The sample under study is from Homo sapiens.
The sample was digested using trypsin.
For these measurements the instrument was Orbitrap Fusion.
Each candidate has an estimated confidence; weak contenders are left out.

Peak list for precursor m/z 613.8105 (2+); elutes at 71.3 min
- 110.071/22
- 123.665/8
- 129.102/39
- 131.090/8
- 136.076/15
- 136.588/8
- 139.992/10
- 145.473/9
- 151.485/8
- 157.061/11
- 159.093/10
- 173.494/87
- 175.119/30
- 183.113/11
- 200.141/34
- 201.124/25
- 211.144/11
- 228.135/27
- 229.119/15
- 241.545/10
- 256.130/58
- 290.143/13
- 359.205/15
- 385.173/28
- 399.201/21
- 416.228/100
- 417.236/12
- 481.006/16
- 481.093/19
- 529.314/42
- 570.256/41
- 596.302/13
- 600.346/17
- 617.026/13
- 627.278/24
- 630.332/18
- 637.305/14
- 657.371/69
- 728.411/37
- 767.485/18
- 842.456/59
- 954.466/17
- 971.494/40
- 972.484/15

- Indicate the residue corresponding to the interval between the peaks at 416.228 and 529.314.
  The residue matching the gap of 113.086 is leucine or isoleucine (L/I), residue mass 113.084.

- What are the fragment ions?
  y1 = 175.119, y3 = 359.205, y4 = 416.228, y5 = 529.314, y6 = 600.346, y7 = 657.371, y8 = 728.411, y9 = 842.456, y10 = 971.494, b1 = 157.061, b2 = 256.130, b3 = 385.173, b5 = 570.256, b6 = 627.278, y4-17 = 399.201, y10-17 = 954.466, a2 = 228.135, int. VE-28 = 201.124, int. VE = 229.119

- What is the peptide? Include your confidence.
  [+27.9949]-QVENAGAIGPSR
Probability correct: 0.90

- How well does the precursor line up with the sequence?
  Error +1.1 ppm vs. calculated m/z 613.8098.

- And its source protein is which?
  Septin-9 (SEPTIN9, Q9UHD8), residues 118 to 129.

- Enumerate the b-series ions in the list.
  b1, b2, b3, b5 and b6.